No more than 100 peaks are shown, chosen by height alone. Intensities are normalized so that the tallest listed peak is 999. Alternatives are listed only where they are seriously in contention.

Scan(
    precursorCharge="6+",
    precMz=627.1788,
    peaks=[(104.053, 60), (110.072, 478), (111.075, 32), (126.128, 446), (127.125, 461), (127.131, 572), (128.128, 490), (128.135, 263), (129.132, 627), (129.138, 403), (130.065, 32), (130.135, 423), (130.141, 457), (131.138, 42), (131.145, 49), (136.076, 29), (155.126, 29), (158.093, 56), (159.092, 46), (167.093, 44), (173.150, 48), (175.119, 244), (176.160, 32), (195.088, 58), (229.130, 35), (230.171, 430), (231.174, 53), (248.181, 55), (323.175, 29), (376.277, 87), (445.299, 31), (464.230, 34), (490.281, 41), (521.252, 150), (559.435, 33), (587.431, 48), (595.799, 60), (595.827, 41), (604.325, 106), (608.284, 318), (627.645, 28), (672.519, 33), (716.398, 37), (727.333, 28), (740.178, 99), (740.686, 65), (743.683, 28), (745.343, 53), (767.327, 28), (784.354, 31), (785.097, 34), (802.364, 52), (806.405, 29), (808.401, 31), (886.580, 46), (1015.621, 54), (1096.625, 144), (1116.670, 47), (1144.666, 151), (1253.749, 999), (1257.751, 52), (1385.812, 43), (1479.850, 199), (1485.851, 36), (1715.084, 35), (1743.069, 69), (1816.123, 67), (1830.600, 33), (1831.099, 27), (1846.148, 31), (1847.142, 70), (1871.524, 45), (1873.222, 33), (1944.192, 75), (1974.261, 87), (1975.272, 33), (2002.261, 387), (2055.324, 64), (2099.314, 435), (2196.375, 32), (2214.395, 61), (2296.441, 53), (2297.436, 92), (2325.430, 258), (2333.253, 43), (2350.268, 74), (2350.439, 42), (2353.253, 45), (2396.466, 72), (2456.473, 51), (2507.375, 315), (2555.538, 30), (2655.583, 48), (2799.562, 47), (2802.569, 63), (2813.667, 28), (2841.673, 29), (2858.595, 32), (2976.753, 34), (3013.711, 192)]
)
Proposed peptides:
#1 (tmt)-K(tmt)IGEEEIQK(tmt)PEEK(tmt)VTWDGHSGSMAR (99%)
PTMs: a TMT 6/10/11-plex tag on the N-terminus, a TMT 6/10/11-plex tag on K1, a TMT 6/10/11-plex tag on K9 and a TMT 6/10/11-plex tag on K13
Mass error: +0.3 ppm
Matched intensity: 58%
Measured neutral mass: 3757.029 Da
Residues the ladder does not order: I2-E4, P10-T15, S22-A24
Peak assignments:
175.119 y(1)
464.230 y(4)
521.252 y(5)
608.284 y(6)
745.343 y(7)
802.364 y(8)
587.431 b(1)
886.580 b(4)
1015.621 b(5)
1144.666 b(6)
1257.751 b(7)
1385.812 b(8)
1743.069 b(9)
2655.583 b(15)
2841.673 b(16)
3013.711 b(18)
158.093 y(1)-NH3
229.130 y(2)-NH3
727.333 y(7)-H2O
784.354 y(8)-H2O
559.435 a(1)
672.519 a(2)
1116.670 a(6)
1715.084 a(9)
2813.667 a(16)
104.053 imm M
110.072 imm H
159.092 imm W
230.171 whole tag
126.128 reporter
127.125 reporter
127.131 reporter
128.128 reporter
128.135 reporter
129.132 reporter
129.138 reporter
130.135 reporter
130.141 reporter
131.138 reporter
131.145 reporter
111.075 imm H 13C
231.174 whole tag 13C

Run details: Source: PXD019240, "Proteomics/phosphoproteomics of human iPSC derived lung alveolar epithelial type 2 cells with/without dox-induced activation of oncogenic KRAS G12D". Taxon: Homo sapiens. Recorded for this sample: strain: iPSC line with NKX2-1 GFP and SFTPC tdTomato reporters; material: iPSC-derived alveolar epithelial type 2 cells; genotype: doxycycline-inducible KRAS G12D in AAVS1; extract: whole proteome; tmt mix: doxycycline vs vehicle. Protease for the digest: trypsin. What were the spectra measured on? Q Exactive HF-X. Where isotope peaks gave a fragment's charge, it was converted to its singly charged m/z.